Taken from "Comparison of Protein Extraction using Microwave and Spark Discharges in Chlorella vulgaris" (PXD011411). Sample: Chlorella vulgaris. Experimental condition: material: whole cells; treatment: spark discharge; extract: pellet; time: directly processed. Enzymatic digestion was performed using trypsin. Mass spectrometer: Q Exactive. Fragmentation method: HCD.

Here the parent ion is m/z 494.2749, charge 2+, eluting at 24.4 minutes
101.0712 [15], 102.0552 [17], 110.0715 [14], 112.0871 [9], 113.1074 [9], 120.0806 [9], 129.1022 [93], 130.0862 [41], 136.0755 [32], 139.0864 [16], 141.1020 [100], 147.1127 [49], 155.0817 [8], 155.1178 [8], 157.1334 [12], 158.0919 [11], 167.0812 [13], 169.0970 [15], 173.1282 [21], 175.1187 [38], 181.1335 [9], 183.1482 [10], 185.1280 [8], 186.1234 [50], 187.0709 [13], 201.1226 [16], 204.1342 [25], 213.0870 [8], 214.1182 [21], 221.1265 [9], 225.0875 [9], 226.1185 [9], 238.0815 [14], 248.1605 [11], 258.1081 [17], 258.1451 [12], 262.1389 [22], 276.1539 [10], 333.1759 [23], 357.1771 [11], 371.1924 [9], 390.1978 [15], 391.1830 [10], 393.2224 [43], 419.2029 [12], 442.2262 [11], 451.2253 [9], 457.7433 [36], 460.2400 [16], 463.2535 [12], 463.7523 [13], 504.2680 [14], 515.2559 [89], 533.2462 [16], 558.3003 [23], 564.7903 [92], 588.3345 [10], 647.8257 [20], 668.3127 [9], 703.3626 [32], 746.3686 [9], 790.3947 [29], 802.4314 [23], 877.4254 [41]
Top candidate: [Carbamidomethyl]-KVDAALADK
Conf.: 75%
Next best: K[Carbamidomethyl]VDAALADK 15%
These differ only in where the modification sits.
Peak assignments, taking the likeliest candidate:
y1-H2O	129.1022
y1-NH3	130.0862
y1	147.1127
b1	186.1234
y2	262.1389
y3	333.1759
y6	588.3345
y7	703.3626
y8	802.4314